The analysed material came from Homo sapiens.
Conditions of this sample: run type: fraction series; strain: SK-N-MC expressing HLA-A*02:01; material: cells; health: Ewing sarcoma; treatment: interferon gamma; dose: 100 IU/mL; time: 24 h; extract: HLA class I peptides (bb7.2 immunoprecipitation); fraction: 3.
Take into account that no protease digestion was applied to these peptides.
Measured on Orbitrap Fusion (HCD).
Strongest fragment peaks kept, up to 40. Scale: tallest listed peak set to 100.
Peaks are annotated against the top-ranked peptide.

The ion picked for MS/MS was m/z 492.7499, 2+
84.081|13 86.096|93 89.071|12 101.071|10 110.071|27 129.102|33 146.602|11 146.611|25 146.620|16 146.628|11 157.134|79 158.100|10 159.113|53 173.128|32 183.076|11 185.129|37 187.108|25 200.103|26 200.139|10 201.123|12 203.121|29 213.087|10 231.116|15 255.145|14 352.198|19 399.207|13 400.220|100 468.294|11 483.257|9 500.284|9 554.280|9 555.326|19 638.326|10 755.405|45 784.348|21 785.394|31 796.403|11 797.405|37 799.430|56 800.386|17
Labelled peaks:
ion	m/z
Q immonium	101.07
H immonium	110.07
b2-NH3+	183.08
b2+	200.10
y2+	255.15
y3+	352.20
y6+	638.33
y7+	785.39
Plausible peptides:
1) AQFSAQPHV - 90%
PTMs: none
Calculated monoisotopic mass: 983.4825 Da
Mass error: +2.8 ppm
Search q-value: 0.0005
Species: Homo sapiens
Observed mass: 983.485 Da
Order taken from the database: A1-Q2, S4-Q6, H8-V9